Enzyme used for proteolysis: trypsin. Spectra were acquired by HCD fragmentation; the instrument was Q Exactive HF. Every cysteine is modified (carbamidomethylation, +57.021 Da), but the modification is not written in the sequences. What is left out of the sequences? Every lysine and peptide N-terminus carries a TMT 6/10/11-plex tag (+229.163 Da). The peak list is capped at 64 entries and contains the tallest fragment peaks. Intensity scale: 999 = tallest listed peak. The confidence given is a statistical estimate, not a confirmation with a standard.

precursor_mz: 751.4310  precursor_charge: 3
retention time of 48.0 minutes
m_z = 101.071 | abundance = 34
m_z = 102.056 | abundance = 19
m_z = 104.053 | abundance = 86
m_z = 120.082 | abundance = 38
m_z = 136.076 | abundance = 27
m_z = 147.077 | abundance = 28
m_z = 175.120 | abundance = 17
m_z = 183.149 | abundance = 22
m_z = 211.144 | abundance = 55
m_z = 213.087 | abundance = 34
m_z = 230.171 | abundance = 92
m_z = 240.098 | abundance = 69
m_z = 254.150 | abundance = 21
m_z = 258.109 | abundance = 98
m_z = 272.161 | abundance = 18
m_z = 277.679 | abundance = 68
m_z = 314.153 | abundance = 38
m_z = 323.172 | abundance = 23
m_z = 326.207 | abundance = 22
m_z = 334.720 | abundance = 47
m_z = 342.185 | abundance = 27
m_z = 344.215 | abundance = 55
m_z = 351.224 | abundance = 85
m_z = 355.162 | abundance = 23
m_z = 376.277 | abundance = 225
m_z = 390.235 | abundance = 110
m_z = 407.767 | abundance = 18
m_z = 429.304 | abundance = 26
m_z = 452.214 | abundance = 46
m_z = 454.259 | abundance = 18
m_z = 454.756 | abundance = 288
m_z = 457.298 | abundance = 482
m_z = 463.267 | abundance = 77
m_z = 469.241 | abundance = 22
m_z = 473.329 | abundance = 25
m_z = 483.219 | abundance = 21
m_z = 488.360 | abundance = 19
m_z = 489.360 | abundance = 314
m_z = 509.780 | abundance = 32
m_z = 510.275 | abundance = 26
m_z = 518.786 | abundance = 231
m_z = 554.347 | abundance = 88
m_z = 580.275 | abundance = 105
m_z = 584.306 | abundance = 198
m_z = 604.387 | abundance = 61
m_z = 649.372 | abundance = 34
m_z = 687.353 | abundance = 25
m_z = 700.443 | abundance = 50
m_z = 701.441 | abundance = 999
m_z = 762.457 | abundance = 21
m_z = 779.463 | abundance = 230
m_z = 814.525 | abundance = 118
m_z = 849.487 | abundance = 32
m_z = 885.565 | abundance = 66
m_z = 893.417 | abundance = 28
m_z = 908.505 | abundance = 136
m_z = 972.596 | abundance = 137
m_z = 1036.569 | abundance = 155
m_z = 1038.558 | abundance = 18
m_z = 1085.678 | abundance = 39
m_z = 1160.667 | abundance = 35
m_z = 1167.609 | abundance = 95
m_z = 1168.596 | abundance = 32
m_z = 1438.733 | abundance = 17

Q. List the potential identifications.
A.
- NLPPQEQMISALPDIK | 0.99

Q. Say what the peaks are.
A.
* 101.071 = imm Q
* 102.056 = imm E
* 104.053 = imm M
* 183.149 = internal LP-CO
* 211.144 = internal LP
* 213.087 = internal PD
* 230.171 = tag ion
* 240.098 = internal QE-H2O
* 254.150 = internal ISA-H2O
* 258.109 = internal QE
* 272.161 = internal ISA
* 323.172 = internal PPQ
* 344.215 = b1
* 351.224 = y4(2+)
* 355.162 = internal PQE
* 376.277 = y1
* 407.767 = y5(2+)
* 429.304 = a2
* 452.214 = internal PPQE
* 457.298 = b2
* 483.219 = internal PQEQ
* 489.360 = y2
* 554.347 = b3
* 580.275 = internal PPQEQ
* 604.387 = y3
* 701.441 = y4
* 779.463 = b5
* 814.525 = y5
* 885.565 = y6
* 908.505 = b6
* 972.596 = y7
* 1036.569 = b7
* 1085.678 = y8
* 1167.609 = b8